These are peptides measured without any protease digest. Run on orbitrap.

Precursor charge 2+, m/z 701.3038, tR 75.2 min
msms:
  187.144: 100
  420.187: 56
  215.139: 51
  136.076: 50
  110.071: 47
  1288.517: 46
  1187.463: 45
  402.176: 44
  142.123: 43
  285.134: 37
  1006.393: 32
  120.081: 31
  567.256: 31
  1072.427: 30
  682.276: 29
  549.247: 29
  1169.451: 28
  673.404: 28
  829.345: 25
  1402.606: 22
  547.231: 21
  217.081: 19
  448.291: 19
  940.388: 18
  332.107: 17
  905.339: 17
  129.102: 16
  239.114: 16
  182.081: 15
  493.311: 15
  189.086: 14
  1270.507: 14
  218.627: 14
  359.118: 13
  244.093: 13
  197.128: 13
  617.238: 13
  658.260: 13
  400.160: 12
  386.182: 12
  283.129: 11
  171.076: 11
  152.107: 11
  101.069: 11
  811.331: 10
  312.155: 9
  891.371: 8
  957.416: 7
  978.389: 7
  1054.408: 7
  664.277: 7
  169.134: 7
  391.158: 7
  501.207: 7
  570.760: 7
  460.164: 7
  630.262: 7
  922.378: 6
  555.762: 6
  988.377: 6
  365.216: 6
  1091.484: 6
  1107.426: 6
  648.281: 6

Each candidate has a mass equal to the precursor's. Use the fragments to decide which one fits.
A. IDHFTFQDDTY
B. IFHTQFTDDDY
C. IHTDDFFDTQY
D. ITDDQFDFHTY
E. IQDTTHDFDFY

Candidate D, ITDDQFDFHTY. b and y ions that find a matching peak: 3 for A, 2 for B, 2 for C, 11 for D and 2 for E.

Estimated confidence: 99%
Interpreted peaks:
101.07 → Q immonium
110.07 → H immonium
120.08 → F immonium
136.08 → Y immonium
182.08 → y1
187.14 → a2
189.09 → internal TD-CO
197.13 → b2-H2O
215.14 → b2
217.08 → internal TD
239.11 → internal HT
244.09 → internal DQ
283.13 → y2
285.13 → internal FH
312.16 → b3-H2O
332.11 → internal TDD
359.12 → internal DDQ
386.18 → internal FHT
391.16 → internal DQF
400.16 → internal DFH
402.18 → y3-H2O
420.19 → y3
460.16 → internal TDDQ
501.21 → internal DFHT
547.23 → internal FDFH
549.25 → y4-H2O
567.26 → y4
664.28 → y5-H2O
682.28 → y5
811.33 → y6-H2O
829.35 → y6
940.39 → y7-NH3
957.42 → y7
1072.43 → y8
1169.45 → y9-H2O
1187.46 → y9
1270.51 → y10-H2O
1288.52 → y10